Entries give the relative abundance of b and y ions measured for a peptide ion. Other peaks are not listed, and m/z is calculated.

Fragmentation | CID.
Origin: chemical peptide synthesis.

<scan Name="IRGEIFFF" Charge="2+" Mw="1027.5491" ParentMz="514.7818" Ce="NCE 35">
<masses>166.086 270.192 313.155 358.708 432.242 456.257 460.223 569.341 573.307 716.409 759.371 863.477</masses>
<heights>0.220 0.020 0.420 0.020 0.660 0.080 0.120 0.260 0.020 0.720 0.020 1.000</heights>
<ann>"y1" "b2" "y2" "b6^2" "b7^2" "b4" "y3" "b5" "y4" "b6" "y6" "b7"</ann>
</scan>

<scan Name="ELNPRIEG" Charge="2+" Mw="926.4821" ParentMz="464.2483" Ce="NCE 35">
<masses>205.082 243.134 286.164 305.669 318.166 343.185 357.177 426.732 474.267 571.320 610.331 685.363 723.415</masses>
<heights>0.094 0.198 0.042 0.042 0.135 0.281 0.125 0.208 0.094 1.000 0.010 0.344 0.031</heights>
<ann>"y2" "b2" "y5^2" "b5^2" "y3" "y6^2" "b3" "b7^2" "y4" "y5" "b5" "y6" "b6"</ann>
</scan>

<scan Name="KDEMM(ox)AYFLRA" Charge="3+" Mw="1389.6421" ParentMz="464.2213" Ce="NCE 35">
<masses>246.156 253.658 326.127 335.190 359.240 361.646 370.708 373.172 443.178 444.226 504.212 506.309 509.746 516.712 573.254 574.267 631.781 651.248 669.372 722.285 740.409 885.348 887.444</masses>
<heights>0.070 0.180 0.240 0.330 0.420 0.680 0.050 0.080 0.480 0.300 0.060 1.000 0.020 0.240 0.070 0.030 0.110 0.530 0.700 0.490 0.110 0.110 0.020</heights>
<ann>"y2" "y4^2" "b5^2" "y5^2" "y3" "b6^2" "y6^2" "b3" "b7^2" "y7^2" "b4" "y4" "y8^2" "b8^2" "b9^2" "y9^2" "y10^2" "b5" "y5" "b6" "y6" "b7" "y7"</ann>
</scan>

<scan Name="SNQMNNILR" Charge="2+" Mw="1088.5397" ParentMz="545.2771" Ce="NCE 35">
<masses>175.119 202.082 288.203 330.141 401.287 444.740 461.181 501.761 515.330 575.224 629.373 689.267 760.413 802.351 888.472 915.435</masses>
<heights>0.210 0.160 0.640 0.240 0.210 0.910 0.240 0.140 0.280 0.090 0.790 0.060 1.000 0.210 0.460 0.150</heights>
<ann>"y1" "b2" "y2" "b3" "y3" "y7^2" "b4" "y8^2" "y4" "b5" "y5" "b6" "y6" "b7" "y7" "b8"</ann>
</scan>

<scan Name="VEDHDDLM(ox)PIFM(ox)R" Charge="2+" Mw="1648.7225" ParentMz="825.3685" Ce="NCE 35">
<masses>469.223 481.204 582.307 596.231 653.800 679.360 711.258 738.313 775.834 939.479 971.378 1054.506 1169.533 1181.514 1328.583 1475.618</masses>
<heights>0.125 0.094 0.031 0.219 0.250 1.000 0.562 0.062 0.094 0.125 0.562 0.156 0.188 0.188 0.094 0.031</heights>
<ann>"y3" "b4" "y4" "b5" "y10^2" "y5" "b6" "b12^2" "y12^2" "y7" "b8" "y8" "y9" "b10" "b11" "b12"</ann>
</scan>

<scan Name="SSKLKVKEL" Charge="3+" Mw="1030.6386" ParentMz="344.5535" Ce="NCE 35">
<masses>132.102 175.071 244.658 261.145 272.676 303.166 308.705 322.211 365.247 386.258 389.239 416.250 429.295 450.779 472.811 488.308 544.345 616.403 643.414 729.487</masses>
<heights>0.060 0.120 0.230 0.020 0.100 0.050 0.110 0.110 0.130 0.180 0.190 0.170 0.870 0.400 1.000 0.340 0.080 0.060 0.020 0.050</heights>
<ann>"y1" "b2" "y4^2" "y2" "b5^2" "b3" "y5^2" "b6^2" "y6^2" "b7^2" "y3" "b4" "y7^2" "b8^2" "y8^2" "y4" "b5" "y5" "b6" "y6"</ann>
</scan>

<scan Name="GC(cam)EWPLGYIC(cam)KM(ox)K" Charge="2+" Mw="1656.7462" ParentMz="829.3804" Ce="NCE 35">
<masses>347.102 422.243 514.767 533.181 563.293 582.274 630.234 656.333 682.810 695.358 720.854 743.318 756.328 800.340 800.870 858.421 915.443 963.403 1028.527 1076.487 1125.579 1236.518 1311.659 1364.613 1511.648</masses>
<heights>0.128 0.026 0.795 0.179 0.103 0.103 0.077 0.385 0.103 0.128 0.154 0.128 0.051 0.103 0.051 0.077 0.231 0.051 0.077 0.103 1.000 0.026 0.077 0.026 0.051</heights>
<ann>"b3" "y3" "y8^2" "b4" "y9^2" "y4" "b5" "y10^2" "b11^2" "y5" "y11^2" "b6" "b12^2" "b7" "y12^2" "y6" "y7" "b8" "y8" "b9" "y9" "b10" "y10" "b11" "b12"</ann>
</scan>

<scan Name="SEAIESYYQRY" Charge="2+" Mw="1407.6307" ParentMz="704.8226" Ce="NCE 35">
<masses>217.082 288.119 338.182 401.203 466.241 504.725 530.246 561.267 596.785 614.286 617.278 629.304 661.307 780.341 792.367 879.400 943.404 1008.442 1071.463 1121.526 1192.563 1227.564</masses>
<heights>0.160 0.400 0.280 0.260 0.320 0.040 0.270 0.040 0.170 0.860 0.120 0.730 0.020 0.150 0.370 0.980 0.110 1.000 0.140 0.180 0.160 0.050</heights>
<ann>"b2" "b3" "y2" "b4" "y3" "y7^2" "b5" "y8^2" "y9^2" "b10^2" "b6" "y4" "y10^2" "b7" "y5" "y6" "b8" "y7" "b9" "y8" "y9" "b10"</ann>
</scan>

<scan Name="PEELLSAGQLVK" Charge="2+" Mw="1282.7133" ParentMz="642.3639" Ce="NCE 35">
<masses>227.103 246.181 356.145 359.265 469.229 487.324 544.345 582.313 615.382 669.345 702.414 740.383 797.404 815.499 925.463 928.583 1038.547 1057.625 1137.615 1186.668</masses>
<heights>0.150 0.030 0.280 0.050 0.310 0.060 0.320 0.380 0.280 0.090 1.000 0.070 0.040 0.580 0.050 0.260 0.080 0.420 0.170 0.060</heights>
<ann>"b2" "y2" "b3" "y3" "b4" "y4" "y5" "b5" "y6" "b6" "y7" "b7" "b8" "y8" "b9" "y9" "b10" "y10" "b11" "y11"</ann>
</scan>

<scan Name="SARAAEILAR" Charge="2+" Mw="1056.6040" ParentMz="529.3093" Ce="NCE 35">
<masses>159.076 175.119 229.130 246.156 293.651 301.187 315.178 336.706 350.193 359.240 372.224 386.215 406.735 442.253 450.275 457.252 472.324 485.793 586.294 601.367 672.404 699.378 743.441 812.462 883.500</masses>
<heights>0.020 0.250 0.100 0.100 0.010 0.040 0.100 0.030 0.020 0.120 0.020 0.040 0.040 0.170 0.090 0.120 0.730 0.330 0.400 0.190 1.000 0.270 0.430 0.330 0.360</heights>
<ann>"b2" "y1" "b5^2" "y2" "b6^2" "y5^2" "b3" "y6^2" "b7^2" "y3" "y7^2" "b4" "b8^2" "b9^2" "y8^2" "b5" "y4" "y9^2" "b6" "y5" "y6" "b7" "y7" "b8" "b9"</ann>
</scan>

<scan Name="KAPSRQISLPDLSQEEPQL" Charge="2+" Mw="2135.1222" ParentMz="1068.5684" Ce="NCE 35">
<masses>357.213 486.256 540.325 597.336 615.298 668.384 743.357 781.468 825.944 830.389 868.500 876.960 890.465 920.476 938.992 943.473 969.002 981.584 1003.021 1004.521 1078.637 1155.553 1193.664 1268.637 1306.748 1355.669 1393.780 1468.753 1521.838 1650.881 1779.924 1936.997</masses>
<heights>0.240 0.020 0.020 0.020 0.020 0.040 0.030 0.260 0.070 0.050 0.060 0.040 0.350 0.010 0.080 0.130 0.470 1.000 0.200 0.140 0.020 0.720 0.440 0.090 0.190 0.080 0.060 0.020 0.070 0.100 0.380 0.020</heights>
<ann>"y3" "y4" "b5" "b11^2" "y5" "b6" "y6" "b7" "b15^2" "y7" "b8" "y15^2" "b16^2" "y16^2" "b17^2" "y8" "y17^2" "b9" "b18^2" "y18^2" "b10" "y10" "b11" "y11" "b12" "y12" "b13" "y13" "b14" "b15" "b16" "y17"</ann>
</scan>